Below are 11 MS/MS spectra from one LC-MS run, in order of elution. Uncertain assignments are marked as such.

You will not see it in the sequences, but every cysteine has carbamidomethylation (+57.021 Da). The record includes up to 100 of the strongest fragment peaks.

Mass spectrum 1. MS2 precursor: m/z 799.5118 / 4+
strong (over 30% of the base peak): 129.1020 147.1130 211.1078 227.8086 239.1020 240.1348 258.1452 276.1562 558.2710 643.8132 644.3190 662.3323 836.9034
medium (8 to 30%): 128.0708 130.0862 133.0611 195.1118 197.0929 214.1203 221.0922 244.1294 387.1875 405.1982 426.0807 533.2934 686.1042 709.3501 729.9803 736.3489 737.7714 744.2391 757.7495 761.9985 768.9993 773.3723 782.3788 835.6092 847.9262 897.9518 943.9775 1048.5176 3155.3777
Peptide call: none found

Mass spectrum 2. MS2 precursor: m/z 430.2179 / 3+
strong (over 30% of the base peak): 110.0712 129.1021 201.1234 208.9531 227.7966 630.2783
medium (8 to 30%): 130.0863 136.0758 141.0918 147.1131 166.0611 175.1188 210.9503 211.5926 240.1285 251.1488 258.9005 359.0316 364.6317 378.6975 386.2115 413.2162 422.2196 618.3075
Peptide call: no confident match

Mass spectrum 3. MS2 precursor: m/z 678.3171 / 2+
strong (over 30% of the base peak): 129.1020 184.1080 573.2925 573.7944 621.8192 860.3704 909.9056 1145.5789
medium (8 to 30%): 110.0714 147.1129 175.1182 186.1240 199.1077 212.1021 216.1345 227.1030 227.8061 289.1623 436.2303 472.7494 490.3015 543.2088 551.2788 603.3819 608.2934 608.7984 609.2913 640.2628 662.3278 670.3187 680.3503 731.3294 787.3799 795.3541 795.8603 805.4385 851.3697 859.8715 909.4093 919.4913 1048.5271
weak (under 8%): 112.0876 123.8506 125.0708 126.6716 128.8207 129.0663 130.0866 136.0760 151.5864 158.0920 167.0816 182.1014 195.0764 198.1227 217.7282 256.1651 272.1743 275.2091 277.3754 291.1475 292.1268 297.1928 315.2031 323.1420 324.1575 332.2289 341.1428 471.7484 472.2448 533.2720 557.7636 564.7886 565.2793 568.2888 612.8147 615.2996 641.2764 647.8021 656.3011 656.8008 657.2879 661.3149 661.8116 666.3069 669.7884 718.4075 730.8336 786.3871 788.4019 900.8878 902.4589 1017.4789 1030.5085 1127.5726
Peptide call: not identified
Several fragments fit a peptide of similar m/z: NPPENSDIGTGKK, 2+, precursor 678.84. Ions: y1 147.1129, b2 212.1021, y2 275.2091, y3 332.2289, y5 490.3015, y6 603.3819, y7 718.4075, y8 805.4385, y10 1048.5271, y11 1145.5789

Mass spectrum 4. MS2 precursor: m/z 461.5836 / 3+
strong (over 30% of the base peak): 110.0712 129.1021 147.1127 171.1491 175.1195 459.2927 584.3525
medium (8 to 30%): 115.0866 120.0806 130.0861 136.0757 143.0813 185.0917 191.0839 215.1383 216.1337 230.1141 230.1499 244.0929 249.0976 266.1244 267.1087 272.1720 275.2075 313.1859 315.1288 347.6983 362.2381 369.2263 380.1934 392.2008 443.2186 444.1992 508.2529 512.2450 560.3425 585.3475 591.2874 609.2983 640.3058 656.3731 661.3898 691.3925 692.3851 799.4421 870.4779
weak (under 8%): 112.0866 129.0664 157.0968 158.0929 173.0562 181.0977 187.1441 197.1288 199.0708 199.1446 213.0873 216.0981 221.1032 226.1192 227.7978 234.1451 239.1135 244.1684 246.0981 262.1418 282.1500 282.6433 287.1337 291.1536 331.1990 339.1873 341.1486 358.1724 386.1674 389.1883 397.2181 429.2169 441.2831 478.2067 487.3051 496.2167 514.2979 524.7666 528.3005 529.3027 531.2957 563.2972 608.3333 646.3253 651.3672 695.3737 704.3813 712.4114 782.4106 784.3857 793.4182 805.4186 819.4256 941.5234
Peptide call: unassigned
Several fragments fit a peptide of similar m/z: IEHQTITTPSKK, 3+, precursor 461.59. Ions: y1 147.1127, y2 275.2075, y3 362.2381, b3 380.1934, y4 459.2927, b4 508.2529, y5 560.3425, b5 609.2983, y6 661.3898

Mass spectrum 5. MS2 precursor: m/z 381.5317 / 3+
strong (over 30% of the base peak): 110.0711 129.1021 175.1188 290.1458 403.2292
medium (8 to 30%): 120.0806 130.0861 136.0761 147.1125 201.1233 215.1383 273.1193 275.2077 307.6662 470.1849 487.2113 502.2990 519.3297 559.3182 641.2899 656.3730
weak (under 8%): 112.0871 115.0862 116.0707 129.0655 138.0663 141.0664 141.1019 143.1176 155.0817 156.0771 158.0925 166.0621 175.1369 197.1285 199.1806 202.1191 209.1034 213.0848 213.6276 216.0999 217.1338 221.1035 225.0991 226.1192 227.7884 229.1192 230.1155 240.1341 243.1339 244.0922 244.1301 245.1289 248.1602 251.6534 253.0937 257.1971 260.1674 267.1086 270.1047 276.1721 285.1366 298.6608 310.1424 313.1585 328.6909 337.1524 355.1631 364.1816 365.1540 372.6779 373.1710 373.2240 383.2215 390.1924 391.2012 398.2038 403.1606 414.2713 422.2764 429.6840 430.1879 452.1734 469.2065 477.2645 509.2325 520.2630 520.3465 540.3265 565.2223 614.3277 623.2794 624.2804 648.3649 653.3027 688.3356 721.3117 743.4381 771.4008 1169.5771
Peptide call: NYYSLVLDR (50%)
Identified fragments: {"immonium R-17": 112.0871, "immonium Y": 136.0761, "y1-17": 158.0925, "y1": 175.1188, "y3^2+": 202.1191, "y4^2+": 251.6534, "y2-17": 273.1193, "y2": 290.1458, "y3": 403.2292, "y4": 502.2990, "b5-18": 623.2794, "b5": 641.2899}

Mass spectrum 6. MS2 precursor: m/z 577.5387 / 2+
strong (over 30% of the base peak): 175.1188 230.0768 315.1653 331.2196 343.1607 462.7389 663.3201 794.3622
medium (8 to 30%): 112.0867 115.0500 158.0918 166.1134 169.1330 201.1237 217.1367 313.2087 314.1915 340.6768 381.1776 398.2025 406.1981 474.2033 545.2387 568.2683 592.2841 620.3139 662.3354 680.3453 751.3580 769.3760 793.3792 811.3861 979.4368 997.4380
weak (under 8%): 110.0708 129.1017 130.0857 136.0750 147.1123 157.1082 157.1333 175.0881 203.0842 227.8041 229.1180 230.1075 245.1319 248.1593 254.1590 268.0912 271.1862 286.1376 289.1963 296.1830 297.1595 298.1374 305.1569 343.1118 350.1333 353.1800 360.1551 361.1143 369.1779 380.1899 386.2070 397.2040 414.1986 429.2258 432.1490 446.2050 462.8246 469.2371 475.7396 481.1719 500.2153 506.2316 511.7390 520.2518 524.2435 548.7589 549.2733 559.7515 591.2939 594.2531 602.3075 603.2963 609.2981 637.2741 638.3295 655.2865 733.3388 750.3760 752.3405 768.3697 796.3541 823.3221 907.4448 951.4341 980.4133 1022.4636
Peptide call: no reliable match
Several fragments fit a peptide of similar m/z: GGDLMAYDRR, 2+, precursor 577.27. Ions: b2 115.0500, y1 175.1188, b3 230.0768, y2 331.2196, b4 343.1607, b5 474.2033, b6 545.2387, y5 680.3453, y6 811.3861, b9 979.4368

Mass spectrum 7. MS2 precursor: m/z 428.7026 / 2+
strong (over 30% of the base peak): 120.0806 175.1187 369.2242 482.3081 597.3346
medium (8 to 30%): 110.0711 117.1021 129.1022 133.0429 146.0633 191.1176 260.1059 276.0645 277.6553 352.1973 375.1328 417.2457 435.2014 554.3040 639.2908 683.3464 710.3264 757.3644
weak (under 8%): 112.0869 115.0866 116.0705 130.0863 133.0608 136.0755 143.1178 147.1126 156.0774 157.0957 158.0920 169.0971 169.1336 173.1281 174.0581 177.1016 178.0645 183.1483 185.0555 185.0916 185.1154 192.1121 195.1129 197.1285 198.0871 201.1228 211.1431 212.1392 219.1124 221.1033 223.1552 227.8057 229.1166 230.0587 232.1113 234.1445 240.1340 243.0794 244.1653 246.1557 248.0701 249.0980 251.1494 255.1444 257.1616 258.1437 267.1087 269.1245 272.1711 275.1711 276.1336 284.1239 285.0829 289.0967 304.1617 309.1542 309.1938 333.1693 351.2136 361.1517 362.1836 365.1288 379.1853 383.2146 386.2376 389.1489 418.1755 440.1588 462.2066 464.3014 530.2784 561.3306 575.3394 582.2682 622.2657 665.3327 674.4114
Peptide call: [Acetyl]-MEPGQPR (35%)
Identified fragments: {"immonium R-17": 112.0869, "a1": 146.0633, "y1-17": 158.0920, "b1": 174.0581, "y1": 175.1187, "y2-17": 255.1444, "y2": 272.1711, "y5^2+": 277.6553, "y6-18^2+": 333.1693, "y5": 554.3040, "y6-18": 665.3327, "y6": 683.3464}

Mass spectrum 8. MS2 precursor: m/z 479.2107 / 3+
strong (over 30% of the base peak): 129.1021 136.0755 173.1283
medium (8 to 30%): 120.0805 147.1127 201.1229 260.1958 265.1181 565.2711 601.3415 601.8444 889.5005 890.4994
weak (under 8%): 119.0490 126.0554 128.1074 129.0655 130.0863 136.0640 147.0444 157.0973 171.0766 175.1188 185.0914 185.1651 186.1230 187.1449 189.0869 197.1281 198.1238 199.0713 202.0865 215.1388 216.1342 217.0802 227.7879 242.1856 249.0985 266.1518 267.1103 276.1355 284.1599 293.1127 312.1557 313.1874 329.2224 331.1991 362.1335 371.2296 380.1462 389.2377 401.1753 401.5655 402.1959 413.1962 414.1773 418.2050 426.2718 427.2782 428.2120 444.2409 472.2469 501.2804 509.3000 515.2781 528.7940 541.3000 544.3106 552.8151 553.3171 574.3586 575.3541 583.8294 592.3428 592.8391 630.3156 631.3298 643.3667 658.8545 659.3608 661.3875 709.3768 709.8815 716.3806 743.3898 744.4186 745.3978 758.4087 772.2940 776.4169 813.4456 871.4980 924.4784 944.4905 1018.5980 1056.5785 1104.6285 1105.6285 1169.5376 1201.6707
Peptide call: no peptide assigned
Several fragments fit a peptide of similar m/z: YESLTDPSKLDSGKELK, 4+, precursor 478.25. Ions: y1 147.1127, y2 260.1958, b2 293.1127, b3 380.1462, y3 389.2377, y5 574.3586, y6 661.3875, y7 776.4169, y8 889.5005, y10 1104.6285, y11 1201.6707

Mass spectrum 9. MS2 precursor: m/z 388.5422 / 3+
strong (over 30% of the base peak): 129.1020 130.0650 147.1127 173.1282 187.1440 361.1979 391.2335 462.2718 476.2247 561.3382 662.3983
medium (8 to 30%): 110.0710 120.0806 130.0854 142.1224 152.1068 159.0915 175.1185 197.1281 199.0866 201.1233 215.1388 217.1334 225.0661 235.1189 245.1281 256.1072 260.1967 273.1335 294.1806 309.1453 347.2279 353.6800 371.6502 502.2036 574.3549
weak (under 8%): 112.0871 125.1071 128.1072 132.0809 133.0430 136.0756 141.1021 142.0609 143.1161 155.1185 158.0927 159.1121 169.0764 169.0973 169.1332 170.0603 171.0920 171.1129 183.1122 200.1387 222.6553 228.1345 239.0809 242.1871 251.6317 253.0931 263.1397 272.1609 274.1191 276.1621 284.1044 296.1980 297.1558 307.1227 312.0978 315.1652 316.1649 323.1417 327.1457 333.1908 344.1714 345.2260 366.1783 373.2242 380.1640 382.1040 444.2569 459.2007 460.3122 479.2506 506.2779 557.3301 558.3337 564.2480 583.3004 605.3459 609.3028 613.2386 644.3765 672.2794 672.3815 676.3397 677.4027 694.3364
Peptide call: unidentified

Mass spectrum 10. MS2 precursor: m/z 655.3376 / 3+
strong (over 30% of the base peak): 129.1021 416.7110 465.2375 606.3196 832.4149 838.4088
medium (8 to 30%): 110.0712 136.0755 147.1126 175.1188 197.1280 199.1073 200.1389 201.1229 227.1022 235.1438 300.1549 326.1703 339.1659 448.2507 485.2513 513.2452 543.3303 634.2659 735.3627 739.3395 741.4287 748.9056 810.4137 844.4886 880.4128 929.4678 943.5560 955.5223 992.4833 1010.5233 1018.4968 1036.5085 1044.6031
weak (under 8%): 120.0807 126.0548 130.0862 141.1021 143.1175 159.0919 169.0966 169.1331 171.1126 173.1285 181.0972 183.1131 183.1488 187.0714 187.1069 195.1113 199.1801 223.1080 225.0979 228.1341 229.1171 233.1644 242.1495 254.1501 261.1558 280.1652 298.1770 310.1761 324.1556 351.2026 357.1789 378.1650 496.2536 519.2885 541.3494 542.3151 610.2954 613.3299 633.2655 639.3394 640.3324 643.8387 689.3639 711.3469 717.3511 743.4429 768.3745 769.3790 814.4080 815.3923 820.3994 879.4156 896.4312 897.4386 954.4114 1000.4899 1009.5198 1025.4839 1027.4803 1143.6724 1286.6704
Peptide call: no peptide assigned
Several fragments fit a peptide of similar m/z: LFDHPEVPTPPESASVSR, 3+, precursor 655.66. Ions: y1 175.1188, y4 448.2507, b4 513.2452, y5 519.2885, y6 606.3196, b5 610.2954, y7 735.3627, b6 739.3395, y8 832.4149, b7 838.4088, y9 929.4678, b9 1036.5085

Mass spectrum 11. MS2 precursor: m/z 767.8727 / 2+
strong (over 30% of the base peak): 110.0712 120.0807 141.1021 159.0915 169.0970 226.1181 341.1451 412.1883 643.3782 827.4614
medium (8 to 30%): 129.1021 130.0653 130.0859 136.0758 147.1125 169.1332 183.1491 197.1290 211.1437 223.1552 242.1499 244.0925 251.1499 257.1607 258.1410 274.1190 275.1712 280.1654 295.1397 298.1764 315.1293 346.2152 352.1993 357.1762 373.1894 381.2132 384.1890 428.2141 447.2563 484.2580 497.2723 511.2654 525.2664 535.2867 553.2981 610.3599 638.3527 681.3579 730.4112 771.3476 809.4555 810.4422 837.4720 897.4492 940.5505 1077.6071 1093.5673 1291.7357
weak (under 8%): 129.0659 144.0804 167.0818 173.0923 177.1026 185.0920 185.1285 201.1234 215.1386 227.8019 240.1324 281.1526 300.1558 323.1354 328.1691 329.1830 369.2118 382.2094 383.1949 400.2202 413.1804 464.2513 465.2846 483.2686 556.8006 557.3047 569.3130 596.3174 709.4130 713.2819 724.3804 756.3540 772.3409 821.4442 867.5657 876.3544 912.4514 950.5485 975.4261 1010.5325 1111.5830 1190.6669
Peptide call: no reliable match

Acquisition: Species: Mus musculus. Digestion: trypsin. The spectra come from Orbitrap Exploris 480, and fragmentation was by HCD.